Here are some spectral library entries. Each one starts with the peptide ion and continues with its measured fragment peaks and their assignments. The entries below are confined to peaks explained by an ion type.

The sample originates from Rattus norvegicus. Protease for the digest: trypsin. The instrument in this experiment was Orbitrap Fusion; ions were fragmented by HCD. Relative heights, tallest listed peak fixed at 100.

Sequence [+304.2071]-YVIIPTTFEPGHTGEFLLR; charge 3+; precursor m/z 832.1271
120.081 16 imm F
171.113 6 internal PT-CO
175.119 14 y1
181.097 13 internal PT-H2O
195.088 5 internal GH
199.108 8 internal PT
221.129 8 internal TF-CO
239.114 4 internal HT
249.123 7 internal TF
277.118 4 internal FE
282.145 22 internal PTT-H2O
292.141 7 internal PGH
300.155 5 internal PTT
305.214 4 whole tag
440.283 6 a1
468.278 36 b1
477.761 13 y8-H2O^2
486.767 8 y8^2
539.351 6 a2
548.355 11 y4
554.799 6 y10-H2O^2
563.804 9 y10^2
567.346 69 b2
652.435 7 a3
680.430 100 b3
734.420 16 y6
765.519 5 a4
793.514 72 b4
835.467 24 y7
972.526 4 y8
1029.547 8 y9
1109.581 4 y10-NH3
1126.600 47 y10
1255.643 5 y11
1701.859 5 y15
1702.861 8 y15 M+1
Confidence: almost certain, 99%

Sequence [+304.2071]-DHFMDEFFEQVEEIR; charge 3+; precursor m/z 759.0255
120.081 74 imm F
175.119 28 y1
279.154 54 b2^2
288.203 26 y2
305.215 14 whole tag
352.688 39 b3^2
420.241 41 b1
466.716 19 b5-H2O^2
475.722 100 b5^2
529.305 19 a2
540.242 61 b6^2
546.288 21 y4
557.300 69 b2
645.355 22 y5
704.367 20 b3
773.414 22 y6
902.456 35 y7
1049.525 32 y8
1196.594 16 y9
Confidence: almost certain, 99%